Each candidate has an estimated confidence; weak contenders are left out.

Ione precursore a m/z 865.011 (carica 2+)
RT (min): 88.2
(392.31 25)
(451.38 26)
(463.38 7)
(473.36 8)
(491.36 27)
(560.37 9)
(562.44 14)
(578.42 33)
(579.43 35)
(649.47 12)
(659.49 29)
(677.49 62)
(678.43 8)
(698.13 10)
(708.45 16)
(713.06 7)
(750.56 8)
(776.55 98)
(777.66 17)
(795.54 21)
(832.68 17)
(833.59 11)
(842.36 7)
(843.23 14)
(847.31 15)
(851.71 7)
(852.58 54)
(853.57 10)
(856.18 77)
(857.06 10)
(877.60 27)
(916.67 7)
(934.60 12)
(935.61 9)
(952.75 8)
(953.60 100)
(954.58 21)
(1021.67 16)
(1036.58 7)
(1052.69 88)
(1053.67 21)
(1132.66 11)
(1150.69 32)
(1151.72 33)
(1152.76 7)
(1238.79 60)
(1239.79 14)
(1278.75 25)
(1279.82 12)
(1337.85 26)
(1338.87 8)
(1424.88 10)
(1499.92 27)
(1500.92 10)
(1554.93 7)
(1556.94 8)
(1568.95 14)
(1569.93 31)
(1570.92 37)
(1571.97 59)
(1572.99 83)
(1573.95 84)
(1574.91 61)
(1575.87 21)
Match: [TMTpro]-SVSVVTGSEQK[TMTpro]
Match probability: 99%
Next best: nothing close
Molecular formula: C62[13C]14H131N15[15N]4O25
Calculated mass: 1727.9915 Da
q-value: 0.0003
Organism: Homo sapiens
Observed mass: 1728.007 Da
Stretches of unproven order: none
Peak identities: 451.38: y1, 579.43: y2, 708.45: y3, 795.54: y4, 852.58: y5, 953.60: y6, 1052.69: y7, 1151.72: y8, 1238.79: y9, 1337.85: y10, 392.31: b1, 491.36: b2, 578.42: b3, 677.49: b4, 776.55: b5, 877.60: b6, 934.60: b7, 1021.67: b8, 1150.69: b9, 1278.75: b10, 562.44: y2-NH3, 473.36: b2-H2O, 560.37: b3-H2O, 659.49: b4-H2O, 916.67: b7-H2O, 1132.66: b9-H2O, 463.38: a2, 649.47: a4, 856.18: p-H2O++, 678.43: b4 13C, 777.66: b5 13C, 853.57: y5 13C, 954.58: y6 13C, 1053.67: y7 13C, 1152.76: y8 13C, 1239.79: y9 13C, 1279.82: b10 13C, 1338.87: y10 13C

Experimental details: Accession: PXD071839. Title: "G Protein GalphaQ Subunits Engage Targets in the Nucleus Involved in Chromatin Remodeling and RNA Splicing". Derived from Homo sapiens. Conditions of this sample: strain: HEK293A; material: cells; extract: streptavidin pulldown of biotinylated proteins; multiplexed conditions: Galphaq(Q209L)-TurboID, Galphaq(wild type)-TurboID, TurboID-CaaX control. Enzymatic digestion was performed using trypsin. The fragmentation method was CID, and the measurements were made on Orbitrap Fusion. MS2 resolution: low (0.5 m/z tolerance).